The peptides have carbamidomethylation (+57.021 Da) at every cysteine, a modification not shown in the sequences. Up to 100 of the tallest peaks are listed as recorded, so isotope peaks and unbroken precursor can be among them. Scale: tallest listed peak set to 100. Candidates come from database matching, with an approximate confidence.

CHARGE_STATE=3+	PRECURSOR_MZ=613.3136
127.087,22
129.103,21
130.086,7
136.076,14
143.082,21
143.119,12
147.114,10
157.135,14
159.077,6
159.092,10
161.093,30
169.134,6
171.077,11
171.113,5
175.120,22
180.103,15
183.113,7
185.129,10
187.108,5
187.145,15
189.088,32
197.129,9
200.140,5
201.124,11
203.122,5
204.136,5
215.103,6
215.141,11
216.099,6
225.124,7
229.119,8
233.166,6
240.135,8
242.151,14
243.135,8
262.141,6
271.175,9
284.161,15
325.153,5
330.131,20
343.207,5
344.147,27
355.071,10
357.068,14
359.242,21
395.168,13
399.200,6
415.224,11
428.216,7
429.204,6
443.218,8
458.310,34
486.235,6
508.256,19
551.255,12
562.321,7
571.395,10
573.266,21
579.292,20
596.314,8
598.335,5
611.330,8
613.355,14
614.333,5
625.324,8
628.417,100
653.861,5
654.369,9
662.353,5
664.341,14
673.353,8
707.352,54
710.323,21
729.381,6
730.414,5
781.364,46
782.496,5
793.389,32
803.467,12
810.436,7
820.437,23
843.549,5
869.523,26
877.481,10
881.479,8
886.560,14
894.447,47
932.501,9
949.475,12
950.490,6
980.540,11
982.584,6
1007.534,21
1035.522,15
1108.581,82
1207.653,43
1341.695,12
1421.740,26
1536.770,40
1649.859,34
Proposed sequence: STLDDVVTLLAHSSHDK
Estimated probability: 99%
Runners-up: -
Modified residues: none; Elemental formula: C78H128N22O29; Theoretical neutral mass: 1836.9218 Da; Mass error: -1.5 ppm; Residues whose order the peaks leave open: S1-T2
Ions assigned: 129.10 is y1-H2O; 130.09 is y1-NH3; 147.11 is y1; 161.09 is a2; 171.08 is b2-H2O; 189.09 is b2; 262.14 is y2; 284.16 is b3-H2O; 330.13 is int(DDV); 344.15 is int(LDD); 399.20 is y3; 415.22 is int(DVVT); 429.20 is int(DDVV); 443.22 is int(LDDV); 486.24 is y4; 573.27 is y5; 653.86 is y12(2+); 710.32 is y6; 781.36 is y7; 894.45 is y8; 1007.53 is y9; 1108.58 is y10; 1207.65 is y11; 1421.74 is y13; 1536.77 is y14; 1649.86 is y15

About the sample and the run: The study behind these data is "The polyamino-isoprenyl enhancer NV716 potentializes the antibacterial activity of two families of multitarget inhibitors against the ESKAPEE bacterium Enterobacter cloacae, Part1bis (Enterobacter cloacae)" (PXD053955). Sample: Enterobacter cloacae. Sample conditions: strain: ATCC 23355; material: cell lysate; extract: streptavidin enrichment of click-labelled proteins. The digesting enzyme was trypsin. The data come from Q Exactive Plus. Where isotope peaks gave a fragment's charge, it was converted to its singly charged m/z.